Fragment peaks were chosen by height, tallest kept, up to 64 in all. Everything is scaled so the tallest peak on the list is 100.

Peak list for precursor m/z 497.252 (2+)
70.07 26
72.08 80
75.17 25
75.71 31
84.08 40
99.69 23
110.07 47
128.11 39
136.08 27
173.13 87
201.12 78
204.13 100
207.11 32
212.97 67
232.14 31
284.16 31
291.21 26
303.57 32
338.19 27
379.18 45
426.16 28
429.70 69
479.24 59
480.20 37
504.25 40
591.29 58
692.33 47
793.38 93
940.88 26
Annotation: y(2) 232.14; y(5) 504.25; y(6) 591.29; y(7) 692.33; y(8) 793.38; b(2) 201.12; b(3)-H2O 284.16; a(2) 173.13; imm V 72.08
Likeliest peptide: VTTTSNASGR (near certain)
Elemental formula: C38H68N14O17
Matched intensity: 40%
Bonds covered: 5 of 9
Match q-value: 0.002
Neutral mass: 992.489 Da
Peptide ends: one end was not made by the enzyme

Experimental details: Sample species: Bos taurus. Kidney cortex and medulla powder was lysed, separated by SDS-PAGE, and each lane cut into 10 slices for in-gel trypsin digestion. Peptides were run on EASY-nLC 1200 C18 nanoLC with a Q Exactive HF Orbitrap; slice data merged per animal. Sample details: strain: German Holstein; material: kidney cortex and medulla; medium: total mixed ration, 15% crude protein. The digesting enzyme was trypsin. Run on Q Exactive HF.